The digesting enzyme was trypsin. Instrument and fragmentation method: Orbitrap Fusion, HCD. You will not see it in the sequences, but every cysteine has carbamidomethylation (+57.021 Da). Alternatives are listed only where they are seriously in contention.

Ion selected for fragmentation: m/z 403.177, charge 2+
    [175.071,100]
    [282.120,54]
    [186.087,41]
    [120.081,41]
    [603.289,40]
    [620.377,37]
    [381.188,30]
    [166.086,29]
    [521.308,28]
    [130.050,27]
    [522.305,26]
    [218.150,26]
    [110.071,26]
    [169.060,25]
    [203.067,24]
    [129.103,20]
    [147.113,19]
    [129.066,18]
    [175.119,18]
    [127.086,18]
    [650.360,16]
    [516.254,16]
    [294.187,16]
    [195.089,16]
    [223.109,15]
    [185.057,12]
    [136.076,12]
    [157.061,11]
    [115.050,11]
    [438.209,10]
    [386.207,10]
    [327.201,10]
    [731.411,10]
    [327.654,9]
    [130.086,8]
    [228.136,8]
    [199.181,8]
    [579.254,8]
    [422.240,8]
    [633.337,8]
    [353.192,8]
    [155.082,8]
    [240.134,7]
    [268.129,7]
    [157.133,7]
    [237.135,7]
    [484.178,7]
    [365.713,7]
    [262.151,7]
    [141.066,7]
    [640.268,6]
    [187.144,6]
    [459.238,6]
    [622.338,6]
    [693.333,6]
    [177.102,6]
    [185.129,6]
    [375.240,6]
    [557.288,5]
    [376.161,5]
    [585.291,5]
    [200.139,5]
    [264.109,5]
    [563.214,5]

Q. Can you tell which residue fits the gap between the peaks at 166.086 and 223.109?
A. They sit 57.023 apart, and that matches glycine (G) (residue mass 57.021).

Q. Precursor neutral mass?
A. A neutral mass of 804.339 Da follows from (m/z − 1.00728) × 2.

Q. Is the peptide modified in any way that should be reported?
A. Negative.

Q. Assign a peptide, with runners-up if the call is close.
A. DSSGHVGF (almost certain)

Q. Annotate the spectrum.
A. H immonium (110.071), F immonium (120.081), y1 (166.086), a2 (175.071), b2-H2O (185.057), b2 (203.067), y2 (223.109), internal SGH-H2O (264.109), internal SGH (282.120), internal SGHV (381.188), y4 (459.238), b5 (484.178), y5 (516.254), y6 (603.289), b7 (640.268)

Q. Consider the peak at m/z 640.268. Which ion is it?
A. m/z 640.268: b7, the first 7 residues (DSSGHVG), charge 1+.

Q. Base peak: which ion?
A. mz=175.071; ion=a2; description=the first 2 residues (DS), charge 1+, minus CO